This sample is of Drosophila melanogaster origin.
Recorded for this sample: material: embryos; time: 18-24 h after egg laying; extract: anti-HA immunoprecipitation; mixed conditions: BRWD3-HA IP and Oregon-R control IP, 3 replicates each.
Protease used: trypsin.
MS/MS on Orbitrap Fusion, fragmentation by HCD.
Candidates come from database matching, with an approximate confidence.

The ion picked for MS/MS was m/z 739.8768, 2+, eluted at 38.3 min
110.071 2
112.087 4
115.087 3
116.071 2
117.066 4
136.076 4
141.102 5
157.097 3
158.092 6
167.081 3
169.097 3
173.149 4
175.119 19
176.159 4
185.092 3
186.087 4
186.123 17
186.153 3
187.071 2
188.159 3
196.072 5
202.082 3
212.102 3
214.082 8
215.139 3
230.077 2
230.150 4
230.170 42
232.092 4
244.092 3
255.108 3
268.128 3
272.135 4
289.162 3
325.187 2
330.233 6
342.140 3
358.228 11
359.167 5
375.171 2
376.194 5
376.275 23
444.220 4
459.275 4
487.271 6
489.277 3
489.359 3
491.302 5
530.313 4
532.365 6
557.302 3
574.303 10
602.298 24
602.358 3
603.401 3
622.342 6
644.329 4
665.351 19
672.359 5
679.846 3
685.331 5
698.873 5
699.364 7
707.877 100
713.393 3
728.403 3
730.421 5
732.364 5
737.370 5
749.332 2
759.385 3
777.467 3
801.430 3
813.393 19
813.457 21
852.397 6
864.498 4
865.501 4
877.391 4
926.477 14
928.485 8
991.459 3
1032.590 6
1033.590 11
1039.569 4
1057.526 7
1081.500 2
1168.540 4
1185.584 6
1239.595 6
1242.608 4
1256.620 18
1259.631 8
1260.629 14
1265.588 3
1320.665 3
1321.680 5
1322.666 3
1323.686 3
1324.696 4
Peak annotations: y1 +R 175.12; y2 +N 289.16; y3 +S 376.19; y4 +I 489.28; y5 +I 602.36; y6 +Q 730.42; b1 +(tmt)-Q 358.23; b2 +E 487.27; b3 +D 602.30; b4 +M(ox) 749.33; b5 +Q 877.39; y1-NH3 158.09; y2-NH3 272.14; y3-NH3 359.17; y6-NH3 713.39; y7-CH4SO 813.46; y8-CH4SO 928.49; y9-CH4SO 1057.53; b4-CH4SO 685.33; b5-CH4SO 813.39; b6-CH4SO 926.48; a1 330.23; a2 459.28; a3 574.30; parent-CH4SO(2+) 707.88; imm(R-NH3) 112.09; whole tag 230.17
Sequence: (tmt)-QEDM(ox)QIISNR
Estimated confidence: high
Chemical formula: C57[13C]4H104N17[15N]O22S | Mass error: -0.5 ppm | Backbone bonds with an ion: 9 of 9 | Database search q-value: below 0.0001 | Source protein: Anillin (scra, Q9V4P1) | Observed mass: 1477.739 Da | Order taken from the database: none